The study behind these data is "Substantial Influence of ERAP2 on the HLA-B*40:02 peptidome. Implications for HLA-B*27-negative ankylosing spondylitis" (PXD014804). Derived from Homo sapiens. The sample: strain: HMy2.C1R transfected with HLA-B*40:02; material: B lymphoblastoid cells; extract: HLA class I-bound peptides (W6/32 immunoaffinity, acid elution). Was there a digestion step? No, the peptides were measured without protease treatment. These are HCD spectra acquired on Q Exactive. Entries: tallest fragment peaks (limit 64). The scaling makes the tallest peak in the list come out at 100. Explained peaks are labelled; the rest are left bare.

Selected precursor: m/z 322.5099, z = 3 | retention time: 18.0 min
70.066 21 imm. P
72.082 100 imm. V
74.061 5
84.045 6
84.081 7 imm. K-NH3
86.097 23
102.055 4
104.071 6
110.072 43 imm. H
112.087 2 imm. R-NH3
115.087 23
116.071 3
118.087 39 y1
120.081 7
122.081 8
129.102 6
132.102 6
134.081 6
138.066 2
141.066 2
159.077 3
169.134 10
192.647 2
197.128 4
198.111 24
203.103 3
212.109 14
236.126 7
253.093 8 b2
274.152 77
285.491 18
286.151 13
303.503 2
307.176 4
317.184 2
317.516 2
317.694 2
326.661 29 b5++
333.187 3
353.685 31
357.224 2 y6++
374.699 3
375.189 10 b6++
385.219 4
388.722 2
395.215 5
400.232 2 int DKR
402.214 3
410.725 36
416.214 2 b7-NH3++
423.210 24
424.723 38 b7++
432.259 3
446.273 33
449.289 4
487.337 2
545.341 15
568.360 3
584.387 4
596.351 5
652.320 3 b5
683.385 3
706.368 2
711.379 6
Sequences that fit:
#1 HDKRDPVV: 99%
Modifications: none; Mass error: -1.2 ppm; Explained intensity: 39%; Cleavages seen: 4 of 7; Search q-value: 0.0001; Protein match: Vacuolar protein sorting-associated protein VTA1 homolog (VTA1, Q9NP79); Position in protein: 27-34; Species: Homo sapiens; Measured neutral mass: 964.508 Da; Stretches of unproven order: H1-D2, K3-D5